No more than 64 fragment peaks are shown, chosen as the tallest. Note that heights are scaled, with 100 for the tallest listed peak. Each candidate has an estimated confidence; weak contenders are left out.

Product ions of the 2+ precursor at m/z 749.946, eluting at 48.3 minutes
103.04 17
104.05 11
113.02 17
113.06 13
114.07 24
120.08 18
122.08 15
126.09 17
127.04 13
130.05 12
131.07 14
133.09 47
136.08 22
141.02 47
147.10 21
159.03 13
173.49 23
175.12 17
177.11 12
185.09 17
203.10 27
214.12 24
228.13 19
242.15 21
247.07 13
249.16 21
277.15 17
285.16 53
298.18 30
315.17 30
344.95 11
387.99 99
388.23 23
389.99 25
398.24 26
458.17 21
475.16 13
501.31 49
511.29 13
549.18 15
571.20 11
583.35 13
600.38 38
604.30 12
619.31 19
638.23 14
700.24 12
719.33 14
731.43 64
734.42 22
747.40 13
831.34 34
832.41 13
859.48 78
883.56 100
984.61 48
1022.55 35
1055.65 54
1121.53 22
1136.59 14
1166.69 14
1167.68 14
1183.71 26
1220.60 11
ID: TTIQATPTVINLVK (probable)
Mods: none; Molecular formula: C67H119N17O21; Theoretical neutral mass: 1497.8766 Da; Matched intensity: 21%; Cleavages seen: 5 of 13; Observed mass: 1497.877 Da; Termini: one end was not made by the enzyme; Order not fixed by the main ion series: P7-K14
Peaks accounted for:
m/z 883.56: y8
m/z 1055.65: y10
m/z 984.61: y9
m/z 298.18: b3-H2O
m/z 203.10: b2
m/z 1183.71: y11
m/z 185.09: b2-H2O
m/z 1167.68: y11-NH3 13C
m/z 1166.69: y11-NH3
m/z 583.35: y11-H2O++

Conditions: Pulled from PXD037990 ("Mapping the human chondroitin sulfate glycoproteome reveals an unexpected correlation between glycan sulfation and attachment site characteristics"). Conditions of this sample: organism: Homo sapiens; material: urine; clinical group: healthy; extract: strong anion exchange enriched chondroitin sulfate glycopeptides. enzyme=trypsin. Instrument used: Orbitrap Fusion. Fragmentation used: HCD.